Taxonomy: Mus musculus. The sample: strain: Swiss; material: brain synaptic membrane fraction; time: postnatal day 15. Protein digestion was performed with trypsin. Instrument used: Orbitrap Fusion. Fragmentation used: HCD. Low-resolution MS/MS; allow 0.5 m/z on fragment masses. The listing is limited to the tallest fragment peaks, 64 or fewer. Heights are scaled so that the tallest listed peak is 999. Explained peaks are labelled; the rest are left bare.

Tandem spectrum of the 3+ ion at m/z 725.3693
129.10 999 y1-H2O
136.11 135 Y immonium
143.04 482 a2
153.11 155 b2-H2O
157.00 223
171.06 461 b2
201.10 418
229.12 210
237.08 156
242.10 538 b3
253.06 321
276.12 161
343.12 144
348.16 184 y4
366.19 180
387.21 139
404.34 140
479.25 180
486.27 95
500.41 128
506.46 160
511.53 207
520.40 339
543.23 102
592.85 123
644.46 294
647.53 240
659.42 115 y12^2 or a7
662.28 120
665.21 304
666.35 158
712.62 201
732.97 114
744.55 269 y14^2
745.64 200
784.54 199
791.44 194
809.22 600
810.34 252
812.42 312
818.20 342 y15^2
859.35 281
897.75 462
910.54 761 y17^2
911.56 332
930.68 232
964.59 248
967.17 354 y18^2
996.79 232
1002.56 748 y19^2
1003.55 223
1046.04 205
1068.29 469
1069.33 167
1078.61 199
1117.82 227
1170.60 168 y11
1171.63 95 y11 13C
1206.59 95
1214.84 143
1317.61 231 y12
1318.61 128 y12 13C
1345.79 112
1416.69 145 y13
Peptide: GLALGQFAVFYKGEECLGSGK - 0.90
PTMs: none | Explained intensity: 38% | Cleavages seen: 9 of 20 | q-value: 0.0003 | Protein: Mitochondrial tRNA-specific 2-thiouridylase 1 (Trmu, Q9DAT5) | Location: 362-382 | Species: Mus musculus